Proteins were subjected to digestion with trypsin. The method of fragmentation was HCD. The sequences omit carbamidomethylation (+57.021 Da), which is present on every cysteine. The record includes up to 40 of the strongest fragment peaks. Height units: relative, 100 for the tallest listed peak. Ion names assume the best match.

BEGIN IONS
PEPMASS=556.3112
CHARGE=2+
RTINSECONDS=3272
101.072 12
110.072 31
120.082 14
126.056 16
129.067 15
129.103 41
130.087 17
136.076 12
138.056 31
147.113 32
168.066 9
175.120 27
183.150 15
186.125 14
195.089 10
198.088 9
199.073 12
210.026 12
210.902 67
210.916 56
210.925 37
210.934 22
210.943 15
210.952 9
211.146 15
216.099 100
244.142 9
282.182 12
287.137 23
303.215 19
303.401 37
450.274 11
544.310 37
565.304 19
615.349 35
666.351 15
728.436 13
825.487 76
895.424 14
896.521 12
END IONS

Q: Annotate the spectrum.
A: y1 at 147.113, y6 at 544.310, y7 at 615.349, y8 at 728.436, y9 at 825.487, y10 at 896.521, b2 at 216.099, b3 at 287.137, y1-H2O at 129.103, y1-NH3 at 130.087, b2-H2O at 198.088, b2-NH3 at 199.073, int(APL) at 282.182, int(PLAPA) at 450.274

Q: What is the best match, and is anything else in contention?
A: TNAPLAPAGATK [99%]

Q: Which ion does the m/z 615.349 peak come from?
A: m/z 615.349 is assigned as y7, that is, the last 7 residues (APAGATK), charge 1+.

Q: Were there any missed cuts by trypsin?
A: Count: 0.

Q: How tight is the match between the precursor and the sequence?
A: The deviation from the calculated m/z of 556.3089 is +4.1 ppm.